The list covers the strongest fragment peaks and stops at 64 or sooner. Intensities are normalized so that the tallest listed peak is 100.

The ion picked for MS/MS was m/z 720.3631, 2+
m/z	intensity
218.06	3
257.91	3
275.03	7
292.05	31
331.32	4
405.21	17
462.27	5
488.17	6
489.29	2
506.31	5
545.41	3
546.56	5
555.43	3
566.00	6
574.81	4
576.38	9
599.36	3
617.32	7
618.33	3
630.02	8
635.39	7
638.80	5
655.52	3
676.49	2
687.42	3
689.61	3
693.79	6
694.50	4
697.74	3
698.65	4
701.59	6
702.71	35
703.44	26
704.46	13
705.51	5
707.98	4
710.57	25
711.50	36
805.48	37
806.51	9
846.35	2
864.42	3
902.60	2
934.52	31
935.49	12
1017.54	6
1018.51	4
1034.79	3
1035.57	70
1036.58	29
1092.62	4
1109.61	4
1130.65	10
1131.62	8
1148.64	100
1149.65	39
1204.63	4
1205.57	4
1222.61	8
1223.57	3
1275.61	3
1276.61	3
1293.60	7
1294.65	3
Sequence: YQLTETQNMIAK
Est. probability: 99%
Other candidates: none found
Modifications: none; Formula: C62H102N16O21S; Explained intensity: 72%; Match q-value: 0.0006; Source protein: Phosphoribosylformylglycinamidine synthase (SAMN02745229_03150, A0A1M6BFQ8); Protein positions: 692-703; Organism: Butyrivibrio fibrisolvens; Observed mass: 1438.712 Da
Annotated peaks: 218.06 y2, 331.32 y3, 462.27 y4, 576.38 y5, 704.46 y6, 805.48 y7, 934.52 y8, 1035.57 y9, 1148.64 y10, 574.81 y10^2+, 292.05 b2, 405.21 b3, 506.31 b4, 635.39 b5, 864.42 b7, 1109.61 b9, 1222.61 b10, 1293.60 b11, 687.42 y6-NH3, 1017.54 y9-H2O, 1130.65 y10-H2O, 617.32 b5-H2O, 846.35 b7-H2O, 1204.63 b10-H2O, 1275.61 b11-H2O, 711.50 p-H2O^2+, 705.51 y6 isotope, 806.51 y7 isotope, 935.49 y8 isotope, 1036.58 y9 isotope, 1149.65 y10 isotope, 1223.57 b10 isotope, 1294.65 b11 isotope

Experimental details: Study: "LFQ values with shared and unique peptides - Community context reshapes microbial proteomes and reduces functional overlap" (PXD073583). Sample conditions: medium: YCFA medium. The enzyme used for digestion was trypsin. Tandem mass spectra were obtained by CID. Fragment masses are of low resolution, good to about 0.5 m/z.